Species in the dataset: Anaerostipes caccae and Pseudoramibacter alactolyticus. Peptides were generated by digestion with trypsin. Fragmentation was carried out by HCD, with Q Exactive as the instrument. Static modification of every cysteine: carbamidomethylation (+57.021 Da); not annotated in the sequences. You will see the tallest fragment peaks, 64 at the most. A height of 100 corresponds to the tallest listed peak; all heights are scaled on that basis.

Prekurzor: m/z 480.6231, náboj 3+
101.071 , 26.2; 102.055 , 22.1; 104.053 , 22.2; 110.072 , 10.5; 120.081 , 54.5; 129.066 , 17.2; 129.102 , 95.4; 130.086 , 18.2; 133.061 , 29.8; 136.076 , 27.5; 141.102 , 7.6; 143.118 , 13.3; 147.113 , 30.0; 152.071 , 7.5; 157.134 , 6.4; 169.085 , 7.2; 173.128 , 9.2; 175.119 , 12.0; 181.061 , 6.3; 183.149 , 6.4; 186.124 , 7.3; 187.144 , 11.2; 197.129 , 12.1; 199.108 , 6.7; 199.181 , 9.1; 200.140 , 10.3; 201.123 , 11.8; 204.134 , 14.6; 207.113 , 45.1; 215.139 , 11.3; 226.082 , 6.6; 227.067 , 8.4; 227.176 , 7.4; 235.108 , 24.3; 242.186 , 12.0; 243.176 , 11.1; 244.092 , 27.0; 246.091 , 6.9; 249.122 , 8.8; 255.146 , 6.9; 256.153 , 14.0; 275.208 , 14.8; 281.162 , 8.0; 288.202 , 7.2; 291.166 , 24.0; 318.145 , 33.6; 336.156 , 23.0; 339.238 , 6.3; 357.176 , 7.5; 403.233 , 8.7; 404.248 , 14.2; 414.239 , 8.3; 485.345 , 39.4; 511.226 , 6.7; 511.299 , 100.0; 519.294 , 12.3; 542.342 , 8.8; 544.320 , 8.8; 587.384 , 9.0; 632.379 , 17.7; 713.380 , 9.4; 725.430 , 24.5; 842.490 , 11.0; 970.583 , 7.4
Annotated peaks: y1 +K at 147.113, y2 +K at 275.208, y4 +PL at 485.345, y4²⁺ at 243.176, y7 +DIE at 842.490, y8 +K at 970.583, y9²⁺ +L at 542.342, b2 +DQ at 244.092, b3 +L at 357.176, b6 +LKD at 713.380, y1-H2O at 129.102, y1-NH3 at 130.086, b2-H2O at 226.082, b2-NH3 at 227.067, b5-NH3²⁺ at 291.166, internal PLK at 339.238, imm Q at 101.071, imm E at 102.055
Leading candidate: DQLLKDIEPLKK (secure, 99%)
Elemental formula: C65H114N16O20; Calculated monoisotopic mass: 1438.8395 Da; Precursor error: +5.5 ppm; Intensity explained: 34%; Bonds covered: 8 of 11; From protein: Glucose-1-phosphate thymidylyltransferase (rfbA, B0MHD0); Measured neutral mass: 1438.847 Da